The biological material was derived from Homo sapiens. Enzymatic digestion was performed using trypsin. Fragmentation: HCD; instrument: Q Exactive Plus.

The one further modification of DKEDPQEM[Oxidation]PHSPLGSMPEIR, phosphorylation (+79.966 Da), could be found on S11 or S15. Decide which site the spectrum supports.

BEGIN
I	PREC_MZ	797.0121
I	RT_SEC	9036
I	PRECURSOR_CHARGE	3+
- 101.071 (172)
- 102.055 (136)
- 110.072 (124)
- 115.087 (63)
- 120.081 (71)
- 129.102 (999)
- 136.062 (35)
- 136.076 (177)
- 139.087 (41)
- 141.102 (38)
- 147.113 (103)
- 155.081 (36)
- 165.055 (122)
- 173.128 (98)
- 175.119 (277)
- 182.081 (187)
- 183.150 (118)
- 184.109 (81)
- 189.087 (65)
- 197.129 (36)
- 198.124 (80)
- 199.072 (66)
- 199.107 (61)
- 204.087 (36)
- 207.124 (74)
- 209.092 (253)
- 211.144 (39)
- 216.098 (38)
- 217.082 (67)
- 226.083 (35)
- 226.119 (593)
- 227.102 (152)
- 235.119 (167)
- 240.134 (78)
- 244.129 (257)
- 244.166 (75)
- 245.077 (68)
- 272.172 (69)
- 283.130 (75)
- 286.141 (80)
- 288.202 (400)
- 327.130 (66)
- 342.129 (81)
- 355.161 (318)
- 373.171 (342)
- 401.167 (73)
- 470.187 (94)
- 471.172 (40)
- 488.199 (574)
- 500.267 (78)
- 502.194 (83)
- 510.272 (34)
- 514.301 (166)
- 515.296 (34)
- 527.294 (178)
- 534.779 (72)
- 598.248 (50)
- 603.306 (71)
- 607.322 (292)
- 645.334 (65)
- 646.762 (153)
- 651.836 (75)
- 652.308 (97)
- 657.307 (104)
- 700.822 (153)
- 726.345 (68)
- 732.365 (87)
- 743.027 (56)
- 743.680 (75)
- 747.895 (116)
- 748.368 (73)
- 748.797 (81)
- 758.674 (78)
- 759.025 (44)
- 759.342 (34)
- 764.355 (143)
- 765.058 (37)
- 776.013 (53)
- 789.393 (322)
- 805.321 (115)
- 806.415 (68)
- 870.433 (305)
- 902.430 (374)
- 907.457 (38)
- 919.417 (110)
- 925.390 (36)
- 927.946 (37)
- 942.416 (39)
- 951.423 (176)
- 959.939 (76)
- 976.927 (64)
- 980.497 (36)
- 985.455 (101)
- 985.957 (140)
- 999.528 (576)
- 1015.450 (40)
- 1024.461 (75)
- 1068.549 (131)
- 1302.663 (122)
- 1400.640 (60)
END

The modification must be on S11, not on S15, to fit y6 at 732.365, y7 at 789.393 and y9 at 999.528. The modification is assigned to S11: DKEDPQEM[Oxidation]PHS[Phospho]PLGSMPEIR.

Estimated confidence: very high
Peak annotations:
| m/z | ion |
|---|---|
| 101.07 | imm Q |
| 102.06 | imm E |
| 110.07 | imm H |
| 175.12 | y1 |
| 183.15 | internal-PL-CO |
| 207.12 | internal-PH-CO |
| 211.14 | internal-PL |
| 217.08 | internal-ED-CO |
| 226.12 | b2-H2O |
| 227.10 | b2-NH3 |
| 235.12 | internal-PH |
| 244.13 | b2 |
| 245.08 | internal-ED |
| 288.20 | y2 |
| 342.13 | internal-EDP |
| 355.16 | b3-H2O |
| 373.17 | b3 |
| 470.19 | b4-H2O |
| 471.17 | b4-NH3 |
| 488.20 | b4 |
| 500.27 | y9++ |
| 502.19 | internal-PQEM[Oxidation] |
| 514.30 | y4 |
| 534.78 | y10-H3PO4++ |
| 603.31 | y11-H3PO4++ |
| 645.33 | y5 |
| 646.76 | b11-H3PO4++ |
| 651.84 | y12-H3PO4++ |
| 700.82 | y12++ |
| 732.37 | y6 |
| 758.67 | y19+++ |
| 764.36 | parent-H3PO4+++ |
| 789.39 | y7 |
| 902.43 | y16-H3PO4++ |
| 919.42 | y16-CH4SO++ |
| 925.39 | b8-CH4SO |
| 942.42 | y16-H2O++ |
| 951.42 | y16++ |
| 959.94 | y17-H3PO4++ |
| 999.53 | y9 |
| 1024.46 | y18-H3PO4++ |
| 1068.55 | y10-H3PO4 |
| 1302.66 | y12-H3PO4 |
| 1400.64 | y12 |